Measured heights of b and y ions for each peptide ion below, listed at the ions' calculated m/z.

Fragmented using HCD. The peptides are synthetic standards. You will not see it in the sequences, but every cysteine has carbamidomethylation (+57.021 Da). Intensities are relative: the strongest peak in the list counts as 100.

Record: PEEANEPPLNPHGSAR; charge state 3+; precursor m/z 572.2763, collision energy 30
m/z:175.119, h:1, ann:y1
m/z:227.103, h:15, ann:b2
m/z:264.138, h:6, ann:y5^2
m/z:312.664, h:13, ann:y6^2
m/z:356.145, h:10, ann:b3
m/z:369.686, h:2, ann:y7^2
m/z:390.210, h:10, ann:y4
m/z:427.182, h:5, ann:b4
m/z:474.754, h:9, ann:y9^2
m/z:523.281, h:100, ann:y10^2
m/z:527.268, h:6, ann:y5
m/z:541.225, h:3, ann:b5
m/z:624.321, h:31, ann:y6
m/z:644.823, h:3, ann:y12^2
m/z:670.268, h:20, ann:b6
m/z:680.342, h:4, ann:y13^2
m/z:735.336, h:1, ann:b14^2
m/z:738.364, h:12, ann:y7
m/z:744.863, h:5, ann:y14^2
m/z:767.321, h:4, ann:b7
m/z:809.384, h:3, ann:y15^2
m/z:851.448, h:5, ann:y8
m/z:948.501, h:11, ann:y9
m/z:977.457, h:3, ann:b9
m/z:1045.554, h:16, ann:y10
m/z:1091.500, h:2, ann:b10

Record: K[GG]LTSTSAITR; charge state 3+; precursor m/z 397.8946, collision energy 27
m/z:175.119, h:16, ann:y1
m/z:195.129, h:7, ann:y3^2
m/z:230.648, h:4, ann:y4^2
m/z:274.164, h:6, ann:y5^2
m/z:276.167, h:53, ann:y2
m/z:324.687, h:2, ann:y6^2
m/z:356.229, h:14, ann:b2
m/z:389.251, h:100, ann:y3
m/z:457.277, h:19, ann:b3
m/z:460.288, h:71, ann:y4
m/z:509.282, h:4, ann:b9^2
m/z:544.309, h:13, ann:b4
m/z:547.320, h:69, ann:y5
m/z:645.357, h:13, ann:b5
m/z:648.367, h:13, ann:y6
m/z:732.389, h:9, ann:b6
m/z:735.400, h:11, ann:y7
m/z:803.426, h:8, ann:b7

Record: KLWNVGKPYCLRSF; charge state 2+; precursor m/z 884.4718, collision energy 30
m/z:242.186, h:3, ann:b2
m/z:409.219, h:3, ann:y3
m/z:428.266, h:12, ann:b3
m/z:522.303, h:3, ann:y4
m/z:542.309, h:3, ann:b4
m/z:641.377, h:18, ann:b5
m/z:670.843, h:6, ann:y11^2
m/z:682.334, h:6, ann:y5
m/z:698.398, h:3, ann:b6
m/z:758.416, h:6, ann:b12^2
m/z:763.882, h:38, ann:y12^2
m/z:801.932, h:6, ann:b13^2
m/z:820.424, h:15, ann:y13^2
m/z:826.493, h:21, ann:b7
m/z:845.397, h:3, ann:y6
m/z:942.450, h:100, ann:y7
m/z:1070.545, h:9, ann:y8
m/z:1127.567, h:65, ann:y9
m/z:1226.635, h:15, ann:y10
m/z:1340.678, h:15, ann:y11

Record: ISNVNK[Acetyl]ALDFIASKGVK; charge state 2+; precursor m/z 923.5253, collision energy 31
m/z:147.113, h:17, ann:y1
m/z:201.123, h:5, ann:b2
m/z:303.203, h:19, ann:y3
m/z:315.166, h:36, ann:b3
m/z:414.235, h:19, ann:b4
m/z:431.298, h:9, ann:y4
m/z:518.330, h:19, ann:y5
m/z:528.278, h:21, ann:b5
m/z:589.367, h:35, ann:y6
m/z:698.383, h:18, ann:b6
m/z:702.451, h:14, ann:y7
m/z:716.912, h:15, ann:y13^2
m/z:766.446, h:7, ann:y14^2
m/z:769.420, h:15, ann:b7
m/z:823.467, h:22, ann:y15^2
m/z:849.519, h:38, ann:y8
m/z:866.983, h:7, ann:y16^2
m/z:964.546, h:41, ann:y9
m/z:1077.630, h:75, ann:y10
m/z:1148.667, h:100, ann:y11
m/z:1318.773, h:38, ann:y12
m/z:1432.816, h:74, ann:y13

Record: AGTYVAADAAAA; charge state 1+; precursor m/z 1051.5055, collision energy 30
m/z:393.177, h:68, ann:b4
m/z:492.245, h:96, ann:b5
m/z:563.282, h:100, ann:b6
m/z:634.320, h:57, ann:b7
m/z:749.346, h:46, ann:b8
m/z:820.384, h:87, ann:b9
m/z:891.421, h:43, ann:b10

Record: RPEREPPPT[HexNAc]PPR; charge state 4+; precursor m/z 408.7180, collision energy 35
m/z:175.119, h:45, ann:y1
m/z:254.161, h:22, ann:b2
m/z:270.156, h:76, ann:b4^2
m/z:272.172, h:9, ann:y2
m/z:334.677, h:78, ann:b5^2
m/z:369.224, h:50, ann:y3
m/z:383.204, h:100, ann:b3
m/z:431.730, h:9, ann:b7^2
m/z:480.257, h:18, ann:b8^2